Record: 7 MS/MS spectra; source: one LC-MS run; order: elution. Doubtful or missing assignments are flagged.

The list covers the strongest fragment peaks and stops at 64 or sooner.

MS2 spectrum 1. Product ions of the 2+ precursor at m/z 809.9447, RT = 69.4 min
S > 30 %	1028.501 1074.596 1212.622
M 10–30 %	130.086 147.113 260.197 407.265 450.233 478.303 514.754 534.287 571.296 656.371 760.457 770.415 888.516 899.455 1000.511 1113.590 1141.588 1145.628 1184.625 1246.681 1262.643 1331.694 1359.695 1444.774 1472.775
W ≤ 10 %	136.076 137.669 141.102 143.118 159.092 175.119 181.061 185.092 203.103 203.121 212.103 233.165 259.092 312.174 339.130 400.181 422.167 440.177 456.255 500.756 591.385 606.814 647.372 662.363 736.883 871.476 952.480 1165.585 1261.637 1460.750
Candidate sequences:
* [Carbamidomethyl]-RIESLNEEIAFLK | low, 40%
* RIE[Carbamidomethyl]SLNEEIAFLK | very low, 20%
The site of the modification is ambiguous.
Interpreted peaks, assuming the first: 130.086 is y1-NH3, 147.113 is y1, 259.092 is int EE, 260.197 is y2, 407.265 is y3, 450.233 is b7++, 456.255 is b3, 478.303 is y4, 514.754 is b8++, 571.296 is b9++, 591.385 is y5, 606.814 is b10++, 656.371 is b5, 770.415 is b6, 899.455 is b7, 1000.511 is a8, 1028.501 is b8, 1113.590 is a9, 1141.588 is b9, 1145.628 is y10-H2O, 1184.625 is a10, 1212.622 is b10, 1331.694 is a11, 1359.695 is b11, 1444.774 is a12, 1472.775 is b12

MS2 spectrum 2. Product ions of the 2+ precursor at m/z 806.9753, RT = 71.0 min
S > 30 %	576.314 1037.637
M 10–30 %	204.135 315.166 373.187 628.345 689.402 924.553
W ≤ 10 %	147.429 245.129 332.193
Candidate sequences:
* KVGEALNLVIPFQGK | high, 90%
Interpreted peaks: 204.135 is y2, 245.129 is int PF, 315.166 is y3-NH3, 332.193 is y3, 373.187 is int PFQ, 576.314 is y5, 689.402 is y6, 924.553 is b9, 1037.637 is b10

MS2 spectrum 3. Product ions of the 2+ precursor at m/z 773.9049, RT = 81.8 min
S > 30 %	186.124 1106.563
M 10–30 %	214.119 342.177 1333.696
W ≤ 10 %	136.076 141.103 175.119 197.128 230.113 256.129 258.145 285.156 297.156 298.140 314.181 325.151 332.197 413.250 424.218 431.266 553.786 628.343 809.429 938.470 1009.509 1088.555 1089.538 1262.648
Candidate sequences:
* [Carbamidomethyl]-GVAGVPAEFSIWTR | low, 60%
Interpreted peaks: 175.119 is y1, 186.124 is a2, 197.128 is int VP, 214.119 is b2, 285.156 is b3, 298.140 is int PAE, 314.181 is a4, 342.177 is b4, 553.786 is y9++, 809.429 is y6, 938.470 is y7, 1009.509 is y8, 1088.555 is y9-H2O, 1089.538 is y9-NH3, 1106.563 is y9, 1262.648 is y11, 1333.696 is y12

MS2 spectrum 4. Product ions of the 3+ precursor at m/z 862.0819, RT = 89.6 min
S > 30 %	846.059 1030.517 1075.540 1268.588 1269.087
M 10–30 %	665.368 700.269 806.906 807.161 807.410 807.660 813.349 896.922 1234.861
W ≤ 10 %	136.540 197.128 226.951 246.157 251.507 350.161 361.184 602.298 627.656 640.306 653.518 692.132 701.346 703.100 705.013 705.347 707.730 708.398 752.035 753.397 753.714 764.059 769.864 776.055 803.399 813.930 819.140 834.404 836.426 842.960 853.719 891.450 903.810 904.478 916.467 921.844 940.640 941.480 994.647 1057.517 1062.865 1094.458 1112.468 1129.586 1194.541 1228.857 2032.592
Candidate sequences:
* [Carbamidomethyl]-FNDEHIPDSPFVVPVASLSDDAR | very low, 35%
Interpreted peaks: 246.157 is y2, 361.184 is y3, 700.269 is b5, 813.349 is b6, 834.404 is y8, 1030.517 is y10, 1094.458 is b9-H2O, 1112.468 is b9, 1129.586 is y11

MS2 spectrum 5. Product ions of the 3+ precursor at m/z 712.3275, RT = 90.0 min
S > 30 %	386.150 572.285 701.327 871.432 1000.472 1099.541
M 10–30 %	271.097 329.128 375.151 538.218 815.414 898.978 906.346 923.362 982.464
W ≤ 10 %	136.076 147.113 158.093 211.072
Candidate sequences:
* [Carbamidomethyl]-STEYPC[Carbamidomethyl]AGLVEGLEYSFR | very low, 35%
Interpreted peaks: 136.076 is immonium Y, 158.093 is y1-NH3, 329.128 is int PC[Carbamidomethyl]A, 375.151 is b3, 386.150 is int PC[Carbamidomethyl]AG, 538.218 is b4, 572.285 is y4, 701.327 is y5, 871.432 is y7, 923.362 is b8, 982.464 is y8-H2O, 1000.472 is y8, 1099.541 is y9

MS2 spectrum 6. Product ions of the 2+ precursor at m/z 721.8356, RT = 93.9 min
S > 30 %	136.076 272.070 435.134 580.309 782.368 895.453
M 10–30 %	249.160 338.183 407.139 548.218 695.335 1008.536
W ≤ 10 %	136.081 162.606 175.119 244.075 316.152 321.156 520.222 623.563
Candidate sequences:
* C[Carbamidomethyl]Q[Ammonia-loss]YILSDLEYR | moderate, 75%
Interpreted peaks: 136.076 is immonium Y, 175.119 is y1, 244.075 is a2, 272.070 is b2, 316.152 is int LSD, 321.156 is y2-NH3, 338.183 is y2, 407.139 is a3, 435.134 is b3, 520.222 is a4, 548.218 is b4, 580.309 is y4, 695.335 is y5, 782.368 is y6, 895.453 is y7, 1008.536 is y8

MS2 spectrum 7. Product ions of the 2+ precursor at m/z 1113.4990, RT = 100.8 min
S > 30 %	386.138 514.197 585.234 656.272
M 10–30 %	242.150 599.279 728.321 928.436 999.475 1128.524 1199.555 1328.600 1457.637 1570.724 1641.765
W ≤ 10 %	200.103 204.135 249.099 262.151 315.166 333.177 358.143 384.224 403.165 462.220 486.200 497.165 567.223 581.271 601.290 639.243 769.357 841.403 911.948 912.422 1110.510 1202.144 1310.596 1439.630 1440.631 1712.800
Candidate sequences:
* C[Pyro-carbamidomethyl]ELQAALEEAEASLEHEEGK | very low, 35%
* C[Pyro-carbamidomethyl]EIQAALEEAEASLEHEEGK | very low, 35%
Mass alone cannot separate the I and L versions.
Interpreted peaks, assuming the first: 200.103 is int QA, 204.135 is y2, 242.150 is int LQ, 315.166 is y3-H2O, 333.177 is y3, 358.143 is a3, 384.224 is int LQAA, 386.138 is b3, 462.220 is y4, 486.200 is a4, 497.165 is b4-NH3, 514.197 is b4, 567.223 is b5-H2O, 581.271 is y5-H2O, 585.234 is b5, 599.279 is y5, 639.243 is b6-NH3, 656.272 is b6, 728.321 is y6, 769.357 is b7, 841.403 is y7, 912.422 is y17-NH3++, 928.436 is y8, 999.475 is y9, 1110.510 is y10-H2O, 1128.524 is y10, 1199.555 is y11, 1310.596 is y12-H2O, 1328.600 is y12, 1439.630 is y13-H2O, 1457.637 is y13, 1570.724 is y14, 1641.765 is y15, 1712.800 is y16

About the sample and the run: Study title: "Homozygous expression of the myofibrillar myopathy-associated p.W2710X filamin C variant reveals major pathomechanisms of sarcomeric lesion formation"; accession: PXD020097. Species sampled: Mus musculus. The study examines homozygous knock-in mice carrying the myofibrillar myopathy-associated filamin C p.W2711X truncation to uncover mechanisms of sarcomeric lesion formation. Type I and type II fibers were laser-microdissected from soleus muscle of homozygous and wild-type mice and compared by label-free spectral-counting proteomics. Protease for the digest: trypsin. Data acquired on Q Exactive.